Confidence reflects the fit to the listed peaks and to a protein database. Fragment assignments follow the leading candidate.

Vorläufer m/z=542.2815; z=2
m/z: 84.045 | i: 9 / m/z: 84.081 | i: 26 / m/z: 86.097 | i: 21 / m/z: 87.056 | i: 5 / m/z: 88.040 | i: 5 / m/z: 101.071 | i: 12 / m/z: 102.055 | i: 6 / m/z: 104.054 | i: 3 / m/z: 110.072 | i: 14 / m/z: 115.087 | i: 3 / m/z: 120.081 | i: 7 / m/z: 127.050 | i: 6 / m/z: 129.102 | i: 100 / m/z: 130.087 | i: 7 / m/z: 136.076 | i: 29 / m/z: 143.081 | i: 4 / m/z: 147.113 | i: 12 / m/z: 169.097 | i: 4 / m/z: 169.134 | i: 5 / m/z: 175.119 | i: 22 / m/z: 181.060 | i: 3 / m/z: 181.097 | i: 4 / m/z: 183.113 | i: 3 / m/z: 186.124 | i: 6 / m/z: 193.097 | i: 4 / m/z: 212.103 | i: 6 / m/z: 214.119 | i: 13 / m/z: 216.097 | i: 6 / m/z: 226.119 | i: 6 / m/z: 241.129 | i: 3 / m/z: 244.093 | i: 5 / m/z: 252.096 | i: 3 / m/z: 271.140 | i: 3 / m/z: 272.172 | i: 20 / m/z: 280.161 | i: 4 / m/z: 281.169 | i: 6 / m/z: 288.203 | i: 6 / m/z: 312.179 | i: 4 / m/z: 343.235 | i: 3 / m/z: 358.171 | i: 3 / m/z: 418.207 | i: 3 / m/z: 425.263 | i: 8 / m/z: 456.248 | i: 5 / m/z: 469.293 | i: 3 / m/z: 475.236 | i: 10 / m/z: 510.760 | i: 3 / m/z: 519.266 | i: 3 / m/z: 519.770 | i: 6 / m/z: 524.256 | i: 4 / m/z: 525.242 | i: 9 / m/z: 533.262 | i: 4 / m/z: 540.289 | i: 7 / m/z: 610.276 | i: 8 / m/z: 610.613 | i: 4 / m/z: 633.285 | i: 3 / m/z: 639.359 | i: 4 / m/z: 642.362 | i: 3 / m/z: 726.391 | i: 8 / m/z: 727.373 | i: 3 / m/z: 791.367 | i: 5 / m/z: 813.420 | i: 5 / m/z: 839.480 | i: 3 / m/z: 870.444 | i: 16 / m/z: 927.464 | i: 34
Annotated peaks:
m/z 86.097: imm. L/I
m/z 88.040: imm. D
m/z 110.072: imm. H
m/z 129.102: a1
m/z 175.119: y1
m/z 186.124: a2
m/z 214.119: b2
m/z 271.140: b3
m/z 312.179: y2
m/z 358.171: b4
m/z 425.263: y3
m/z 540.289: y4
m/z 639.359: y5
m/z 726.391: y6
m/z 813.420: y7
m/z 870.444: y8
m/z 927.464: y9
Proposed peptide: [Carbamidomethyl]-VGGSSVDLHR
Estimated confidence: probable
PTMs: carbamidomethylation on the N-terminus
Formula: C44H74N16O16
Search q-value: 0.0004
Source protein: Catenin delta-1 (CTNND1, O60716)

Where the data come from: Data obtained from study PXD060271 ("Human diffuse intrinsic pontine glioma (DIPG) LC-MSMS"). Sample origin: Homo sapiens. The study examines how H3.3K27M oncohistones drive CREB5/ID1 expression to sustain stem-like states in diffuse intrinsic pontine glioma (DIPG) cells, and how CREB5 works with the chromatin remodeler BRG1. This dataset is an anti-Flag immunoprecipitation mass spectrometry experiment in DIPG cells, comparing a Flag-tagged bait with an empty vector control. Conditions of this sample: material: cells; extract: anti-Flag immunoprecipitation. Protease for the digest: trypsin. Fragmentation was carried out by HCD, with Q Exactive HF as the instrument.